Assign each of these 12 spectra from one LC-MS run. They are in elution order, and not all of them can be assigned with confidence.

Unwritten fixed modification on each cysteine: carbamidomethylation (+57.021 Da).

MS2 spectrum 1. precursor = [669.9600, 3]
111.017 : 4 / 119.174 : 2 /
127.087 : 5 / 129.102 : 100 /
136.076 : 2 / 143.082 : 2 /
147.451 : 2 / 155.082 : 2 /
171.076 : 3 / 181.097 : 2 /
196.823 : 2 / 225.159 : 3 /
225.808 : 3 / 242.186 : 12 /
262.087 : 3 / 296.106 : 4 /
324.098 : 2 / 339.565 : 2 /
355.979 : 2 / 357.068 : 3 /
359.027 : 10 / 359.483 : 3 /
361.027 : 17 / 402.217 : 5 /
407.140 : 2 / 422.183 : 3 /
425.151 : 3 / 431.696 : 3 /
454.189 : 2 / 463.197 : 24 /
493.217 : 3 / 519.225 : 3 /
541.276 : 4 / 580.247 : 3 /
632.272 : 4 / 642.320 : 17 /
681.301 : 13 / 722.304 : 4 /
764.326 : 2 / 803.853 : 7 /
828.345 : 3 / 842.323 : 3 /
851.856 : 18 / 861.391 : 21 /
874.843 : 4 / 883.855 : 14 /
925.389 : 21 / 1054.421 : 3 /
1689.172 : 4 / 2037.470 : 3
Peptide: LKCYTCKEPM(ox)TSASCR
P(correct): 90%
Elemental formula: C80H134N24O28S4; Calculated monoisotopic mass: 2006.8682 Da; Matched intensity: 44%; Protein: Secreted Ly-6/uPAR-related protein 1 (SLURP1, P55000)
Annotation: 463.197 is y8(2+), 925.389 is y8, 861.391 is y8-64, 851.856 is y14-64(2+), 883.855 is y14(2+), 681.301 is y6, 242.186 is b2, 402.217 is b3, 632.272 is y15(3+), 874.843 is y14-18(2+), 722.304 is y12(2+), 1054.421 is y9, 422.183 is y3, 425.151 is internal-CYT, 493.217 is y4, 580.247 is y5, 519.225 is internal-TCKE, 828.345 is y7, 225.159 is b2-17, 454.189 is y8-18(2+), 136.076 is immonium Y, 407.140 is internal-CYT-18

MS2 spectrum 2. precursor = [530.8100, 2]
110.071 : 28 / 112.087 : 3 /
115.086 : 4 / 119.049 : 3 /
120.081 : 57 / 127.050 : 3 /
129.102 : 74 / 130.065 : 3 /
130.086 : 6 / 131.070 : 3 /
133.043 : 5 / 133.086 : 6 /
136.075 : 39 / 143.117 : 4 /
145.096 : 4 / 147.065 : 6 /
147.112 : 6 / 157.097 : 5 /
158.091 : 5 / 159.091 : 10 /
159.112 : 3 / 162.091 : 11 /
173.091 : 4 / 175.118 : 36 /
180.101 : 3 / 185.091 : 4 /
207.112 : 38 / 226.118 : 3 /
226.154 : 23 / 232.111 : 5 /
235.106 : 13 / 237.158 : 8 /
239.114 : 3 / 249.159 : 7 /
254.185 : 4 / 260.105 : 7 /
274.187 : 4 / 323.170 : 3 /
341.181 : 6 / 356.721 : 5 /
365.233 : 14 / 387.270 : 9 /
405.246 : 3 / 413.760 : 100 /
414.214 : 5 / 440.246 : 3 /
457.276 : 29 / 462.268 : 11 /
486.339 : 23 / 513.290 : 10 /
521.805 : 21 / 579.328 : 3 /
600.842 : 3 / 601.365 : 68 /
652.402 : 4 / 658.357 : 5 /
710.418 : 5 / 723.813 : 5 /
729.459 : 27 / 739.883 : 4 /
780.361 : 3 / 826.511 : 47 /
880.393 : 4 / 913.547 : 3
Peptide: FSPKDVLVR
P(correct): 99%
Elemental formula: C49H81N13O13; Calculated monoisotopic mass: 1059.6077 Da; Matched intensity: 63%
Annotation: 413.760 is y7(2+), 601.365 is y5, 120.081 is immonium F, 826.511 is y7, 207.112 is a2, 175.118 is y1, 457.276 is y8(2+), 729.459 is y6, 226.154 is internal-PK, 486.339 is y4, 521.805 is precursor-18(2+), 365.233 is y6(2+), 235.106 is b2, 387.270 is y3, 341.181 is internal-PKD, 356.721 is y6-17(2+), 157.097 is internal-SP-28, 158.091 is y1-17, 274.187 is y2, 185.091 is internal-SP, 652.402 is internal-PKDVLV, 405.246 is y7-17(2+), 112.087 is immonium R-17, 913.547 is y8, 440.246 is internal-PKDV

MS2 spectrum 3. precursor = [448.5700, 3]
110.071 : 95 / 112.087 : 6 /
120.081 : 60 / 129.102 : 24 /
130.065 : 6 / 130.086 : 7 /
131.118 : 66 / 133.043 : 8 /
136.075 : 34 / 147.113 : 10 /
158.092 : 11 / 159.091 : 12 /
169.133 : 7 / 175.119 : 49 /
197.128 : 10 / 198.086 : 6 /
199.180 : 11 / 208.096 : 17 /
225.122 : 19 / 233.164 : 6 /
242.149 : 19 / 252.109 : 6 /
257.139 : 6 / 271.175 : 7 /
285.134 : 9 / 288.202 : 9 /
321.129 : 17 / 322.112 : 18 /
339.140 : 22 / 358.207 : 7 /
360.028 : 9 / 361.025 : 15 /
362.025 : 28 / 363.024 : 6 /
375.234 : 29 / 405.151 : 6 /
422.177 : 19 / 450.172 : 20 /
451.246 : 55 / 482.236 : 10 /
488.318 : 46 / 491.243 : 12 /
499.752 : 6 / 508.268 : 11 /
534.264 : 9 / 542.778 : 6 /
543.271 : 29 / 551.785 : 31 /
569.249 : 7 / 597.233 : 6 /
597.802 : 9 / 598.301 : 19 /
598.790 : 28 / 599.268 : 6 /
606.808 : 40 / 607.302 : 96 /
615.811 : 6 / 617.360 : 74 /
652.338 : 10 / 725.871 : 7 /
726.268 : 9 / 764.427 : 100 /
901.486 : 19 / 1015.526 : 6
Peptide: LQSNHFELSLR
P(correct): 90%
Elemental formula: C59H94N18O18; Calculated monoisotopic mass: 1342.6993 Da; Matched intensity: 65%; Protein: Agrin (AGRN, O00468)
Annotation: 764.427 is y6, 607.302 is y10-17(2+), 110.071 is immonium H, 617.360 is y5, 120.081 is immonium F, 451.246 is y7(2+), 175.119 is y1, 488.318 is y4, 606.808 is y10-18(2+), 551.785 is y9(2+), 375.234 is y3, 543.271 is y9-17(2+), 339.140 is internal-SNH, 225.122 is b2-17, 242.149 is b2, 901.486 is y7, 321.129 is internal-SNH-18, 158.092 is y1-17, 508.268 is y8(2+), 288.202 is y2, 285.134 is internal-HF, 271.175 is y2-17, 358.207 is y3-17, 257.139 is internal-HF-28, 542.778 is y9-18(2+), 252.109 is internal-NH, 112.087 is immonium R-17, 499.752 is y8-17(2+), 615.811 is y10(2+), 1015.526 is y8

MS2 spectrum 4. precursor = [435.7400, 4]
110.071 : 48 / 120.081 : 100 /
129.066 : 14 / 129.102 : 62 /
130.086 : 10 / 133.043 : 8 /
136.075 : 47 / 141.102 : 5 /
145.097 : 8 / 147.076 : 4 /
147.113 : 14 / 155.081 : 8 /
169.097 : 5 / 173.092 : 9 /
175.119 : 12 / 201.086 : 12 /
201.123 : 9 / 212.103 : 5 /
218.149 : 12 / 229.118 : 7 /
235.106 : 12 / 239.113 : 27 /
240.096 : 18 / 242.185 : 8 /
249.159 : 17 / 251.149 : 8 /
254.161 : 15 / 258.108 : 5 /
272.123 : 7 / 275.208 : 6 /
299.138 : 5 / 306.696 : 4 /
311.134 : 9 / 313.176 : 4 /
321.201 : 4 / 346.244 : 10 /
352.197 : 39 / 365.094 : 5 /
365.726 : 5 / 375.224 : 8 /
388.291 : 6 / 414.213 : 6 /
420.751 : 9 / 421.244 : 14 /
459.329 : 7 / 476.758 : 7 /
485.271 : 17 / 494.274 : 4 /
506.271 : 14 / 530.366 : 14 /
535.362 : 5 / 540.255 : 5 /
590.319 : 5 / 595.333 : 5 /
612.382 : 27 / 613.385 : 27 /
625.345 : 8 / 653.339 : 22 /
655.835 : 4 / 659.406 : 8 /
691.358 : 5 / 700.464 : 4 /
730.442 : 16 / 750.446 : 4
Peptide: THLPGFVEQAEALKAK picked at isotope +1
P(correct): 65%
Competing matches: THLPGFVEQ(deam)AEALKAK (25%)
Protein: Peroxiredoxin-5, mitochondrial (PRDX5, P30044)
Annotation, taking the likeliest candidate: 120.081 is immonium F, 129.102 is y1-18, 110.071 is immonium H, 352.197 is b3, 239.113 is b2, 653.339 is b6, 240.096 is internal-EQ-18, 485.271 is y9-18(2+), 730.442 is y7, 530.366 is y5, 506.271 is b5, 147.113 is y1, 421.244 is y8-17(2+), 218.149 is y2, 201.086 is internal-AE, 346.244 is y3, 130.086 is y1-17, 201.123 is y2-17, 420.751 is y8-18(2+), 173.092 is internal-AE-28, 251.149 is internal-HL, 242.185 is internal-LK, 155.081 is internal-PG, 659.406 is y6, 625.345 is a6, 272.123 is internal-AEA, 459.329 is y4, 229.118 is internal-VE, 365.726 is y7(2+), 258.108 is internal-EQ, 321.201 is y6-18(2+), 494.274 is y9(2+)

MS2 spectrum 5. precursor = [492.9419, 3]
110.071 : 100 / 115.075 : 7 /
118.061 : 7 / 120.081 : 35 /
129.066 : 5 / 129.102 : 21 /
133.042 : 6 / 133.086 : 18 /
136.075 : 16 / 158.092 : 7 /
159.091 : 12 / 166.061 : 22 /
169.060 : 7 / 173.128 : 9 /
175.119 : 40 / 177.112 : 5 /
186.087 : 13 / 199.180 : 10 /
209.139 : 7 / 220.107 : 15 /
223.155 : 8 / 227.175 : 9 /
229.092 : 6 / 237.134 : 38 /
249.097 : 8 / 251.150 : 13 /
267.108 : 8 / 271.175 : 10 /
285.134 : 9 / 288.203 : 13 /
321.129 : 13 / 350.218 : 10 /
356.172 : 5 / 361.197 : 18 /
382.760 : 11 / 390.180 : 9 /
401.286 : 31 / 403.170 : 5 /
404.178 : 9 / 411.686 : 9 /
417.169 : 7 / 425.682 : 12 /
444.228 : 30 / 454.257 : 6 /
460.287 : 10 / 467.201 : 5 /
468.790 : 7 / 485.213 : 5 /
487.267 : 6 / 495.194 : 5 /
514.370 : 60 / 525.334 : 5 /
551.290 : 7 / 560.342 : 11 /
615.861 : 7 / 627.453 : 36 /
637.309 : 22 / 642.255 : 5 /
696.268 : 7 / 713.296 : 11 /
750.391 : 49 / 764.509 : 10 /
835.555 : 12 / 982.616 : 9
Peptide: (carb)-GQEHFAHLLILR
P(correct): 99%
Elemental formula: C67H105N21O17; Calculated monoisotopic mass: 1475.7997 Da; Matched intensity: 56%; Protein: Alpha-1-acid glycoprotein 1 (ORM1, P02763)
Annotation: 110.071 is immonium H, 514.370 is y4, 175.119 is y1, 627.453 is y5, 120.081 is immonium F, 401.286 is y3, 251.150 is internal-HL, 288.203 is y2, 835.555 is y7, 425.682 is b7(2+), 713.296 is b6, 560.342 is y9(2+), 382.760 is y6(2+), 271.175 is y2-17, 764.509 is y6, 199.180 is internal-LL-28, 285.134 is internal-HF, 982.616 is y8, 227.175 is internal-LL, 223.155 is internal-HL-28, 267.108 is internal-EH, 249.097 is internal-EH-18, 696.268 is b6-17, 158.092 is y1-17, 615.861 is y10-18(2+), 417.169 is b7-17(2+), 229.092 is b2, 487.267 is precursor-17(3+), 356.172 is internal-HFA, 485.213 is internal-EHFA, 467.201 is a4, 495.194 is b4, 642.255 is b5

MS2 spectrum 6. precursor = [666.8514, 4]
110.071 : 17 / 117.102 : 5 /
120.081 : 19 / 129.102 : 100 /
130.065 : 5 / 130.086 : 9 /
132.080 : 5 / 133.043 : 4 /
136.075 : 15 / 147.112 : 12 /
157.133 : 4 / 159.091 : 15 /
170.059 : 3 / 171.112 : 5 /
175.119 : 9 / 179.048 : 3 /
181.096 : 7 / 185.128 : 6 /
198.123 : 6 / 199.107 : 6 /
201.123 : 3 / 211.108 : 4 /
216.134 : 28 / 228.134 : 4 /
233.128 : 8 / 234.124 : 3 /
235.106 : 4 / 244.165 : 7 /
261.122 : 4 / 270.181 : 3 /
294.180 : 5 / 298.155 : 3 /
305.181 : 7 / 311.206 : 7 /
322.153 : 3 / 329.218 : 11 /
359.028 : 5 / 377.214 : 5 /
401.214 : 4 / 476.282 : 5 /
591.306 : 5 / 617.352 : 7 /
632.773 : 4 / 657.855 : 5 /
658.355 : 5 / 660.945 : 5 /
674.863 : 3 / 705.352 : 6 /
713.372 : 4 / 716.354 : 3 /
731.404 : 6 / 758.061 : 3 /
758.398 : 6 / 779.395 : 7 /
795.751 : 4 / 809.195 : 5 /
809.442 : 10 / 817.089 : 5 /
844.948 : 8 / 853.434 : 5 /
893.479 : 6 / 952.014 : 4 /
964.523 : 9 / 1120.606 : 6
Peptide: SKIAEYM(ox)NHLIDIGVAGFRIDASK
P(correct): 45%
Competing matches: SKIAEYM(ox)NHLIDIGVAGFRLDASK (45%)
Annotation, taking the likeliest candidate: 129.102 is y1-18, 216.134 is b2, 120.081 is immonium F, 110.071 is immonium H, 136.075 is immonium Y, 147.112 is y1, 329.218 is b3, 964.523 is y9, 130.086 is y1-17, 305.181 is y3, 311.206 is b3-18, 617.352 is y12(2+), 779.395 is y21(3+), 731.404 is y14(2+), 199.107 is b2-17, 198.123 is b2-18, 893.479 is y8, 1120.606 is y11, 591.306 is b16(3+), 817.089 is y22(3+), 228.134 is internal-GVA, 270.181 is internal-IGV, 674.863 is y13(2+), 716.354 is b12(2+)

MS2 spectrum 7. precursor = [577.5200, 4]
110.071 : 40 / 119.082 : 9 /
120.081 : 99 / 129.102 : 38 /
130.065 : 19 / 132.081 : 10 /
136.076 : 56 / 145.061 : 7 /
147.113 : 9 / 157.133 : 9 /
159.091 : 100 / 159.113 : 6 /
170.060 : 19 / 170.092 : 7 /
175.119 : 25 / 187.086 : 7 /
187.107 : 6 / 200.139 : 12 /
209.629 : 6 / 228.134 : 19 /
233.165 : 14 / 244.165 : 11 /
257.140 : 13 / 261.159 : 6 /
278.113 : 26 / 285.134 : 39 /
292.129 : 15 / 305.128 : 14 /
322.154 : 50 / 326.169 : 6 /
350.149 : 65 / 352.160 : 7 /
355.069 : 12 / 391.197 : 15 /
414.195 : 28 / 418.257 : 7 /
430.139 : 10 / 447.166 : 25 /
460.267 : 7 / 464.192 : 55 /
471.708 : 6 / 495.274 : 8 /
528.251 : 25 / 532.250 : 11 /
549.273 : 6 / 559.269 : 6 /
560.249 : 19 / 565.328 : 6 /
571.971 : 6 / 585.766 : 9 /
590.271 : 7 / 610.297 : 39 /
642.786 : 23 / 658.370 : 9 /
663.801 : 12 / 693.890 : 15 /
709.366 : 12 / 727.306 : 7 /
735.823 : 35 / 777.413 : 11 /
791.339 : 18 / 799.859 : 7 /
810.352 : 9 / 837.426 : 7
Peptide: HFPLDVQWNDLDYMDSRR
P(correct): 99%
Elemental formula: C102H147N29O31S; Calculated monoisotopic mass: 2306.0539 Da; Matched intensity: 53%; Protein: Lysosomal alpha-glucosidase (GAA, P10253)
Annotation: 159.091 is immonium W, 120.081 is immonium F, 136.076 is immonium Y, 110.071 is immonium H, 285.134 is b2, 610.297 is b5, 735.823 is y11(2+), 414.195 is y6(2+), 175.119 is y1, 528.251 is y8(2+), 642.786 is y10(2+), 228.134 is internal-VQ, 791.339 is y12-17(2+), 257.140 is a2, 200.139 is internal-VQ-28, 709.366 is b6, 585.766 is y9(2+), 810.352 is y6-17, 495.274 is b4, 418.257 is y3, 727.306 is y11-17(2+), 799.859 is y12(2+), 837.426 is b7, 471.708 is y7(2+), 326.169 is internal-PLD, 209.629 is y3(2+)

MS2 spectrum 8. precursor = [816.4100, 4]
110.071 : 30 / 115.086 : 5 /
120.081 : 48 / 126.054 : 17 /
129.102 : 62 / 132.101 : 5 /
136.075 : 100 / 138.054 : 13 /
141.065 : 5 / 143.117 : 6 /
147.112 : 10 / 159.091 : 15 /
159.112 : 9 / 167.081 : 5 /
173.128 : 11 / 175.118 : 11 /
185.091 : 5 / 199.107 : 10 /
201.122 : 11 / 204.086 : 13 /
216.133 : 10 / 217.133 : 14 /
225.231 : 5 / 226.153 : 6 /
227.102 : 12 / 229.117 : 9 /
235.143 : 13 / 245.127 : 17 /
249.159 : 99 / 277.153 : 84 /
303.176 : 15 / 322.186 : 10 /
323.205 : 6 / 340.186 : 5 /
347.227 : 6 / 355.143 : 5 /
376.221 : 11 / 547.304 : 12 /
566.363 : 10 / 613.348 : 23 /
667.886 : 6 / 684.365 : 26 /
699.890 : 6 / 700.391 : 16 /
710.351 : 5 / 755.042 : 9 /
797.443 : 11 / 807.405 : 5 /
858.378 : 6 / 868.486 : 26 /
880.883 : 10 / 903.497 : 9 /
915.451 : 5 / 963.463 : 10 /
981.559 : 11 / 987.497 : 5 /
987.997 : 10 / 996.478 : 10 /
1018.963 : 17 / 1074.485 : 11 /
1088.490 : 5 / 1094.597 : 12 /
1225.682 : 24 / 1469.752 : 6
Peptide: IYVSDDGKAHFSISNSAEDPFIAIHAESKL picked at isotope +1
P(correct): 90%
Elemental formula: C146H221N37O48; Calculated monoisotopic mass: 3260.5990 Da; Matched intensity: 60%
Annotation: 136.075 is immonium Y, 249.159 is a2, 277.153 is b2, 120.081 is immonium F, 110.071 is immonium H, 868.486 is y8, 684.365 is y6, 1225.682 is y11, 613.348 is y11(2+), 1018.963 is b19(2+), 245.127 is internal-PF, 217.133 is internal-PF-28, 547.304 is y5, 173.128 is internal-SI-28, 201.122 is internal-SI, 797.443 is y7, 981.559 is y9, 376.221 is b3, 216.133 is internal-SK, 322.186 is internal-AIH, 347.227 is y3, 1469.752 is y13, 132.101 is y1

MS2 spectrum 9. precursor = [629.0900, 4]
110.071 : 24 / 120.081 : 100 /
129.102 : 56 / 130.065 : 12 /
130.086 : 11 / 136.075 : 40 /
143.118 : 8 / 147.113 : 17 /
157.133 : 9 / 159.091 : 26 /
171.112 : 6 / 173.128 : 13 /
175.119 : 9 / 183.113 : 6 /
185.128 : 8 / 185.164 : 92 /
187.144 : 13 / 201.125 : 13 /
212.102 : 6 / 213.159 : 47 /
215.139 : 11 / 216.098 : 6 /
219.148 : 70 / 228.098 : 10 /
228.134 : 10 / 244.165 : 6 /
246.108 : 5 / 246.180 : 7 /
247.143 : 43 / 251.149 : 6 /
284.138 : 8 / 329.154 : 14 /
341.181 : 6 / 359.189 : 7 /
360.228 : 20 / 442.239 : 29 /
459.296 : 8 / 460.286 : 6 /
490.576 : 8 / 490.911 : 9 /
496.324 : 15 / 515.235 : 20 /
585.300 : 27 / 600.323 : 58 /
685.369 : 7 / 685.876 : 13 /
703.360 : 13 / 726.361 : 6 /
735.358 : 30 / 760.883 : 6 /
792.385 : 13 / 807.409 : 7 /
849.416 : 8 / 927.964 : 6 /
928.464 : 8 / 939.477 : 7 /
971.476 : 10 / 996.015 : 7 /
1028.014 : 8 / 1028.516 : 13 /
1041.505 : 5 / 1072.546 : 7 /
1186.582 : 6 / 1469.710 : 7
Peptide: IVFVLSSALNPWNKEM(ox)GDHLVK
P(correct): 90%
Elemental formula: C115H181N29O32S; Calculated monoisotopic mass: 2512.3148 Da; Matched intensity: 72%; Protein: 4-hydroxyphenylpyruvate dioxygenase (HPD, P32754)
Annotation: 120.081 is immonium F, 185.164 is a2, 219.148 is internal-VF-28, 129.102 is y1-18, 213.159 is b2, 247.143 is internal-VF, 735.358 is y12(2+), 159.091 is immonium W, 110.071 is immonium H, 360.228 is b3, 147.113 is y1, 496.324 is y4, 703.360 is y12-64(2+), 201.125 is internal-LS, 1028.516 is y18(2+) 13C, 792.385 is y13(2+), 173.128 is internal-LS-28, 130.086 is y1-17, 971.476 is y17(2+), 228.098 is internal-SSA-18, 228.134 is internal-LN, 157.133 is internal-AL-28, 490.911 is y12(3+) 13C, 490.576 is y12(3+), 928.464 is y16(2+) 13C, 284.138 is internal-PW, 459.296 is b4, 185.128 is internal-AL, 1028.014 is y18(2+), 246.180 is y2, 996.015 is y18-64(2+), 1469.710 is y12, 1072.546 is y9, 939.477 is y17-64(2+), 359.189 is internal-LSSA, 212.102 is internal-NP, 927.964 is y16(2+), 183.113 is internal-LS-18, 251.149 is internal-HL, 726.361 is y12-18(2+), 1186.582 is y10, 246.108 is internal-SSA

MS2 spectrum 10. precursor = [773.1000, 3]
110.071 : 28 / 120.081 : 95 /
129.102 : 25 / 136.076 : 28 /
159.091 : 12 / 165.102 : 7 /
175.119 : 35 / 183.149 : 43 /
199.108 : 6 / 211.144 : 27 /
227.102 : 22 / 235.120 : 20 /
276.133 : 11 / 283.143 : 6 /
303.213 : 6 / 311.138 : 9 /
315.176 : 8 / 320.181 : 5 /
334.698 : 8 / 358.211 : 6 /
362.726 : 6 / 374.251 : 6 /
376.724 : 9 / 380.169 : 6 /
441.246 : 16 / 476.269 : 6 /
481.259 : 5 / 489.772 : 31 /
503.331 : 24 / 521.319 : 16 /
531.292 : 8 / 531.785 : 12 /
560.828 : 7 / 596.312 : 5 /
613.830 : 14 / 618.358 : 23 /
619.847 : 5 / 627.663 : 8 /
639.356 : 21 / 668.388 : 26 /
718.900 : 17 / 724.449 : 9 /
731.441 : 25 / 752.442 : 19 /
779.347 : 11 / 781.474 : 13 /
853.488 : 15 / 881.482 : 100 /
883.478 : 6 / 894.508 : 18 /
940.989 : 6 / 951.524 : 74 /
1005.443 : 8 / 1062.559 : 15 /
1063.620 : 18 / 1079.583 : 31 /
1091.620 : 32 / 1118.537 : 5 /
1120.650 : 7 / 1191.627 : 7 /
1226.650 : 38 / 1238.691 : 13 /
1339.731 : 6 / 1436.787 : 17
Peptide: GTRPINLEPIFQGYIDSLKR
P(correct): 90%
Elemental formula: C105H169N29O30; Calculated monoisotopic mass: 2316.2590 Da; Matched intensity: 78%; Protein: Keratin, type II cytoskeletal 2 epidermal (KRT2, P35908)
Annotation: 881.482 is b8, 120.081 is immonium F, 951.524 is y8, 183.149 is internal-PI-28, 1226.650 is y10, 175.119 is y1, 1091.620 is b10, 1079.583 is y9, 489.772 is b9(2+), 136.076 is immonium Y, 211.144 is internal-PI, 731.441 is y6, 503.331 is y4, 618.358 is y5, 227.102 is internal-EP, 639.356 is b6, 752.442 is b7, 1063.620 is a10, 894.508 is y7, 718.900 is y12(2+), 1436.787 is y12, 441.246 is b8(2+), 853.488 is a8, 1062.559 is y9-17, 613.830 is y10(2+), 1238.691 is b11, 531.785 is y9-17(2+), 276.133 is internal-FQ, 376.724 is b7(2+), 724.449 is a7, 315.176 is b3, 531.292 is y9-18(2+), 1339.731 is y11, 476.269 is y8(2+), 303.213 is y2, 358.211 is internal-PIF, 199.108 is internal-EP-28, 320.181 is b6(2+), 619.847 is b11(2+), 481.259 is b9-17(2+)

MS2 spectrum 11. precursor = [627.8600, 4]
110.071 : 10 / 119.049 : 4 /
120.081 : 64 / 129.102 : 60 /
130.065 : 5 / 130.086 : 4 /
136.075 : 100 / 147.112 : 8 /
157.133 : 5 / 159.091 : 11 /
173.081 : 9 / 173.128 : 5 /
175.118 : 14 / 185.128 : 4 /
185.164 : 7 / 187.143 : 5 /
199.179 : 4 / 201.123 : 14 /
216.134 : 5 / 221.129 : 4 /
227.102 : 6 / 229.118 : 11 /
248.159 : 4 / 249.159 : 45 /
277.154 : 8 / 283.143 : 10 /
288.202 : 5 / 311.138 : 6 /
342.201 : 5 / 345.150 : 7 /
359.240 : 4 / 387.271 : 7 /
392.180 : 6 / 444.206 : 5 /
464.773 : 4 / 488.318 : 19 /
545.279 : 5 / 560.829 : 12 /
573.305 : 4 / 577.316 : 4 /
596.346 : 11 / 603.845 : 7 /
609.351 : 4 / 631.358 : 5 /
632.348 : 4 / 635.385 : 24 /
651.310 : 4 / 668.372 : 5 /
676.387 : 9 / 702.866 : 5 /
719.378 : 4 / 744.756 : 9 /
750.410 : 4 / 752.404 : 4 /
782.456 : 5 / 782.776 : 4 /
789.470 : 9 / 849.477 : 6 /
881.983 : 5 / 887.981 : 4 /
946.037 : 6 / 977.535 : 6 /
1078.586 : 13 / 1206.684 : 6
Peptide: YLDLLKDTNLIKTQDVFTVIR
P(correct): 99%
Elemental formula: C115H190N28O34; Calculated monoisotopic mass: 2507.3999 Da; Matched intensity: 58%; Protein: Glutamyl aminopeptidase (ENPEP, Q07075)
Annotation: 136.075 is immonium Y, 120.081 is immonium F, 249.159 is a2, 635.385 is y5, 488.318 is y4, 175.118 is y1, 201.123 is internal-TV, 1078.586 is y9, 229.118 is internal-LD, 744.756 is y19(3+), 277.154 is b2, 603.845 is y10(2+), 387.271 is y3, 392.180 is b3, 946.037 is y16(2+), 849.477 is y7, 1206.684 is y10, 977.535 is y8, 881.983 is y15(2+), 288.202 is y2, 342.201 is internal-LDL, 444.206 is internal-DTNL, 782.456 is y20(3+), 173.128 is internal-TV-28, 887.981 is b15(2+)

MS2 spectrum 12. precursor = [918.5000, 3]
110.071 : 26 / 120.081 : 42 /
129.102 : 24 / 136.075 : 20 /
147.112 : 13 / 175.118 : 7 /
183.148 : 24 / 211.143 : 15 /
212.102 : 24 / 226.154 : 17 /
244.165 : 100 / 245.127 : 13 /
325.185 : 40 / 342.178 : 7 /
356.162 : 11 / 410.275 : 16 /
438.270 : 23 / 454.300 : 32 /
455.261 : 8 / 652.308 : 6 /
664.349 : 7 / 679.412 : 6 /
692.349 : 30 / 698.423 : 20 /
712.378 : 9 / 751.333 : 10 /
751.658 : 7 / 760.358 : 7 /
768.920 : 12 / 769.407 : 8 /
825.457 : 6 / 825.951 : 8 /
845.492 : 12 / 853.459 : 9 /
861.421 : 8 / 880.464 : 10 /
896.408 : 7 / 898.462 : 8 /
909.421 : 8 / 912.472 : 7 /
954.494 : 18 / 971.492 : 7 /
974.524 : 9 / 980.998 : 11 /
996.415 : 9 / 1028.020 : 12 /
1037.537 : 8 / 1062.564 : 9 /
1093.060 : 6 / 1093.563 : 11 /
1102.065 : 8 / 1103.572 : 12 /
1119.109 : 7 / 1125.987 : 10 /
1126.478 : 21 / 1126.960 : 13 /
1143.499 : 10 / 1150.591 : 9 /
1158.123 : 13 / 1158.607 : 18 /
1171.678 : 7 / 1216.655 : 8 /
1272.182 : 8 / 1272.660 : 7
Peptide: LPNLLQLHLEHNNLEEFPFPLPK picked at isotope +1
P(correct): 90%
Elemental formula: C130H198N32O34; Calculated monoisotopic mass: 2751.4748 Da; Matched intensity: 64%; Protein: Osteomodulin (OMD, Q99983)
Annotation: 244.165 is y2, 120.081 is immonium F, 325.185 is b3, 454.300 is y4, 110.071 is immonium H, 212.102 is internal-PN, 129.102 is y1-18, 183.148 is a2, 438.270 is b4, 698.423 is y6, 954.494 is b16(2+), 226.154 is y2-18, 410.275 is a4, 211.143 is b2, 147.112 is y1, 245.127 is internal-FP, 1103.572 is y9, 768.920 is b13(2+), 845.492 is y7, 980.998 is y16(2+), 1093.563 is y18-17(2+) 13C, 880.464 is y22(3+), 974.524 is y8, 455.261 is internal-PFPL, 1216.655 is y10, 1037.537 is y17(2+), 912.472 is y15(2+), 1171.678 is b10, 342.178 is internal-NNL, 679.412 is b6, 825.457 is b14(2+), 1093.060 is y18-17(2+)

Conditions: Species sampled: Homo sapiens. Fragmentation = HCD.